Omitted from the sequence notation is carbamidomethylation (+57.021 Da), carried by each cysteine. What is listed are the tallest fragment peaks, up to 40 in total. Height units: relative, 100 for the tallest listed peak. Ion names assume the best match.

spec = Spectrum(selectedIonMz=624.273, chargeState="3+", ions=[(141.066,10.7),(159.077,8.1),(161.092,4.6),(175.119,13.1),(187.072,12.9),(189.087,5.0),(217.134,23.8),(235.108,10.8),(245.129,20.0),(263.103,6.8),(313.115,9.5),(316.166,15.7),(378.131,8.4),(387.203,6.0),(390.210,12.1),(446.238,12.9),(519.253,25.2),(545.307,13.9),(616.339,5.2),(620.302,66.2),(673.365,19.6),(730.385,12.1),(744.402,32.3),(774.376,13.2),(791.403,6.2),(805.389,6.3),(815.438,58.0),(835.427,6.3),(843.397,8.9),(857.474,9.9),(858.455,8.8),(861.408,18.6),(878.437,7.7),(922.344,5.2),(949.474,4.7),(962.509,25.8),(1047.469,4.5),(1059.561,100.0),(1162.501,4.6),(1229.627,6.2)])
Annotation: 175.119 [y1 +R] | 390.210 [y3 +NT] | 519.253 [y4 +E] | 620.302 [y5 +T] | 791.403 [y6 +K(carb)] | 878.437 [y7 +S] | 949.474 [y8 +A] | 187.072 [b2 +AD] | 922.344 [b9] | 774.376 [y6-NH3] | 387.203 [y6-H2O++] | 861.408 [y7-NH3] | 1047.469 [y9-NH3] | 1162.501 [y10-NH3] | 313.115 [b4-H2O] | 159.077 [a2] | 378.131 [internal DFD]
Peptide call: ADGSVDFDDASK(carb)TENTR
Estimated probability: 0.90
Molecular formula: C74H115N23O34
Cleavages seen: 8 of 16
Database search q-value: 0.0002
Order taken from the database: A1-D2, G3-D9, N15-T16

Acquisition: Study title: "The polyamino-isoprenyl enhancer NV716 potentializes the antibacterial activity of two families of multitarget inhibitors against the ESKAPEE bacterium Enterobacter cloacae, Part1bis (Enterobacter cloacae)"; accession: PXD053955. Organism of origin: Enterobacter cloacae. Recorded for this sample: strain: ATCC 23355; material: cell lysate; extract: streptavidin enrichment of click-labelled proteins. The proteins underwent trypsin digestion. These spectra were measured on Q Exactive Plus. Processing: isotope clusters collapsed and converted to charge 1; other peaks left as measured.